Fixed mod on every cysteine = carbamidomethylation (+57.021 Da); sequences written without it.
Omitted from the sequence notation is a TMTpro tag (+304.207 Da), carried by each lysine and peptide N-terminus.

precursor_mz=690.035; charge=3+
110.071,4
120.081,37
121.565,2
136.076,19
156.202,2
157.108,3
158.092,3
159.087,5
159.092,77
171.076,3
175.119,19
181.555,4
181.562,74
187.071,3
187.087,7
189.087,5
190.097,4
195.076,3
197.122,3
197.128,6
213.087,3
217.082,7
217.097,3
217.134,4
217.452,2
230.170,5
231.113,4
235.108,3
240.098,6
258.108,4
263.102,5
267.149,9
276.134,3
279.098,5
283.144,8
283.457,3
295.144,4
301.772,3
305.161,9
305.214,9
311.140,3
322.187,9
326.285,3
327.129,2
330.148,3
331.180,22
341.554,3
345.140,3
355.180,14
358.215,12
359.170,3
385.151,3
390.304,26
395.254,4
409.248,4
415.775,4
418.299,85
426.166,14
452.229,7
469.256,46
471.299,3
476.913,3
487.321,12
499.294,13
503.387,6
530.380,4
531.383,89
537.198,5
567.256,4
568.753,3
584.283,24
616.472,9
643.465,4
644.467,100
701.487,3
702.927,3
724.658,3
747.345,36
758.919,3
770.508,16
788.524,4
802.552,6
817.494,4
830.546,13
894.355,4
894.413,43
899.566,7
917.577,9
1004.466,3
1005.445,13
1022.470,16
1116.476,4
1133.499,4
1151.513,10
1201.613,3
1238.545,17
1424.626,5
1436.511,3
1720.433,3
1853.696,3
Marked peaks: y1 +R 175.12, y2 +F 322.19, y3 +F 469.26, y4 +D 584.28, y5 +Y 747.35, y6 +F 894.41, y7 +Q 1022.47, y8 +E 1151.51, y9 +S 1238.55, y10 +W 1424.63, b1 +I 418.30, b2 +I 531.38, b3 +L 644.47, b4 +W 830.55, b5 +S 917.58, y1-H2O 157.11, y1-NH3 158.09, y2-NH3 305.16, y3-NH3 452.23, y4-NH3 567.26, y7-H2O 1004.47, y7-NH3 1005.45, y8-H2O 1133.50, b5-H2O 899.57, a1 390.30, a2 503.39, a3 616.47, a4 802.55, int. SE-CO 189.09, int. SE 217.08, int. DF-CO 235.11, int. EQ-H2O 240.10, int. EQ 258.11, int. DF 263.10, int. FF-CO 267.15, int. QF 276.13, int. YD 279.10, int. FY-CO 283.14, int. FF 295.14, int. FY 311.14, int. SEQ-H2O 327.13, int. SEQ 345.14, int. FYD 426.17, imm F 120.08, imm Y 136.08, imm W 159.09, cleaved tag 305.21
First choice: IILWSEQFYDFFR
ID confidence: 99%
Lower-ranked matches: none in contention
PTMs: only the fixed ones; Formula: C96[13C]7H143N19[15N]2O24; Calculated mass: 2067.0790 Da; Explained intensity: 72%; Cleavages seen: 12 of 12; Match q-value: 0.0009; Protein match: Calcium-binding protein 39 (CAB39, Q9Y376); Protein positions: 159-171

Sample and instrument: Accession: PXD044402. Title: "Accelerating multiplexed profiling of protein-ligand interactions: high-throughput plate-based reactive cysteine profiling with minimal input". The sample under study is from Homo sapiens. Experimental condition: strain: HEK293T; material: cell lysate; extract: DBIA-labelled cysteine peptides, streptavidin enrichment. Protease for the digest: trypsin. The instrument in this experiment was Orbitrap Eclipse; ions were fragmented by HCD.